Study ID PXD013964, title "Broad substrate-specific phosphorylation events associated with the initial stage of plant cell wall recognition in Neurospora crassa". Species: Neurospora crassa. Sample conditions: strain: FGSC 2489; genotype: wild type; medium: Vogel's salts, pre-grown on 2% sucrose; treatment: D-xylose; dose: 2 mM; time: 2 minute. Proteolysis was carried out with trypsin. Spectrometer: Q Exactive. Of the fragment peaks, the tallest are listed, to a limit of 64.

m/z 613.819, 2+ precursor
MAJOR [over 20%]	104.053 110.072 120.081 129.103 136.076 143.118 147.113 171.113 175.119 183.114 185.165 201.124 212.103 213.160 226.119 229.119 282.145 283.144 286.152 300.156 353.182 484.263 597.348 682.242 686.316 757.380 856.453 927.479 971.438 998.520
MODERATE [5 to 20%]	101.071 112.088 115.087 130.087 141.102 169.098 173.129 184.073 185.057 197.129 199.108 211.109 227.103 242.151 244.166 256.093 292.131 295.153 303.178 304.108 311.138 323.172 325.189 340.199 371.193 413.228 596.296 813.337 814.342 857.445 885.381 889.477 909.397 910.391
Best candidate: EVAAVC(cam)LATHR
P(correct): 99%
Elemental formula: C51H87N17O16S
Intensity explained: 46%
Protein's organism: Neurospora crassa
Precursor neutral mass: 1225.623 Da
Ions assigned:
| m/z | ion |
|---|---|
| 110.072 | imm(H) |
| 112.088 | imm(R-NH3) |
| 143.118 | internal VA-CO |
| 171.113 | internal VA |
| 175.119 | y1 |
| 201.124 | a2 |
| 211.109 | b2-H2O |
| 229.119 | b2 |
| 242.151 | internal VAA |
| 282.145 | b3-H2O |
| 295.153 | y2-NH3 |
| 300.156 | b3 |
| 353.182 | b4-H2O |
| 371.193 | b4 |
| 413.228 | y3 |
| 484.263 | y4 |
| 597.348 | y5 |
| 757.380 | y6 |
| 856.453 | y7 |
| 927.479 | y8 |
| 998.520 | y9 |